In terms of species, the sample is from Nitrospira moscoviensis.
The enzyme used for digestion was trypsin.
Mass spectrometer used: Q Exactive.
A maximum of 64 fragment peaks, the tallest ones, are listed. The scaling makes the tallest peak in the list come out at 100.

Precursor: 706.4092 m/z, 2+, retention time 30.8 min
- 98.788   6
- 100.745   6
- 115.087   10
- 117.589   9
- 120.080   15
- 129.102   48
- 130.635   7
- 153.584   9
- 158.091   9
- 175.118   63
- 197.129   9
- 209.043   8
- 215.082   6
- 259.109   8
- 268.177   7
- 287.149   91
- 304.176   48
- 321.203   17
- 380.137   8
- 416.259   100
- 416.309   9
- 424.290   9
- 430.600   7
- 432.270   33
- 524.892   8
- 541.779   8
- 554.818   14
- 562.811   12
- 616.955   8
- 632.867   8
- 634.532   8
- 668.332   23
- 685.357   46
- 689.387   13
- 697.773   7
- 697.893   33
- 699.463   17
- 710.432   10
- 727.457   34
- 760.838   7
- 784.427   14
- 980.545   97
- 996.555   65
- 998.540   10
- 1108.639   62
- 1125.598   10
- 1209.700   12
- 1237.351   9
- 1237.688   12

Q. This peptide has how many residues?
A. 12 residues.

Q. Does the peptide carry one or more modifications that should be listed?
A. No, there is none to report.

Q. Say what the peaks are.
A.
mz,ion
120.080,immonium F
158.091,y1-NH3
175.118,y1
197.129,int. PV
287.149,b2-NH3
304.176,b2
416.259,y3
424.290,int. KPVV
432.270,b3
554.818,y10^2
562.811,b10^2
632.867,y11^2
668.332,y6-NH3
685.357,y6
697.893,p-NH3^2
699.463,a6
710.432,b6-NH3
727.457,b6
784.427,y7
980.545,y9
996.555,b9
1108.639,y10
1209.700,a11
1237.688,b11

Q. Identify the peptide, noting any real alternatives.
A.
1) FRKPVVPGDQLR: 99%

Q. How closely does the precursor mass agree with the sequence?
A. Using the theoretical m/z of 706.4121, one obtains an error of -4.0 ppm.

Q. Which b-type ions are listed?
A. b2, b3, b6, b9, b10 and b11.